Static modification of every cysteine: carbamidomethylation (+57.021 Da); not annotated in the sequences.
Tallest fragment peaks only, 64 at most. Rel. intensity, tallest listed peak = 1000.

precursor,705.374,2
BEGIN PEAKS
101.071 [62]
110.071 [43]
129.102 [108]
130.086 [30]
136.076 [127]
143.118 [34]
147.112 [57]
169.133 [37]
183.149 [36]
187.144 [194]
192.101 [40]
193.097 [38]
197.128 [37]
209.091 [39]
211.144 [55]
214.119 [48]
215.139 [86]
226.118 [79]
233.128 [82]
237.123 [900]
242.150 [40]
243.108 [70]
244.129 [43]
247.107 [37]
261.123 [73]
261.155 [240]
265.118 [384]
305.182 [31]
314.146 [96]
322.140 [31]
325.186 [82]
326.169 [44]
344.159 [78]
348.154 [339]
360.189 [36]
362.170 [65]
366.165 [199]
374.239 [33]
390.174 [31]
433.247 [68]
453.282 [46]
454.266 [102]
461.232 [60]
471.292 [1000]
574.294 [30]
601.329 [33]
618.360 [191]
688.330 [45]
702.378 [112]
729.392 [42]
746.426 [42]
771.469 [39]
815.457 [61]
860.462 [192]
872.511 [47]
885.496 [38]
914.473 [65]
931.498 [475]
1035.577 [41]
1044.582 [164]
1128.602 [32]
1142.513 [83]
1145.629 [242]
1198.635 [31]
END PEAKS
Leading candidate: TYTIANQFPLNK (prob. 0.99)
Elemental formula: C65H100N16O19 | Calculated mass: 1408.7351 Da | Intensity explained: 80% | Bonds covered: 10 of 11 | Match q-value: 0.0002 | Order not fixed by the main ion series: T1-Y2
Peaks accounted for: immonium Q 101.07; y1-H2O 129.10; y1-NH3 130.09; immonium Y 136.08; y1 147.11; internal PL-CO 183.15; internal TI-CO 187.14; internal TI-H2O 197.13; internal PL 211.14; internal TI 215.14; a2 237.12; internal NQ 243.11; y2-NH3 244.13; b2-H2O 247.11; y2 261.16; b2 265.12; internal ANQ 314.15; internal PLN 325.19; b3-H2O 348.15; b3 366.17; y3 374.24; internal NQF 390.17; y4-H2O 453.28; y4-NH3 454.27; y4 471.29; y5-NH3 601.33; y5 618.36; y6-NH3 729.39; y6 746.43; y7 860.46; y8-NH3 914.47; y8 931.50; y9 1044.58; y10-NH3 1128.60; y10 1145.63

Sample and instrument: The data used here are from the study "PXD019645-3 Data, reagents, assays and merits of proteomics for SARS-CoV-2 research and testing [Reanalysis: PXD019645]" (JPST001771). The sample: material: cells. Proteolytic enzyme: trypsin. Source instrument: Orbitrap Fusion Lumos.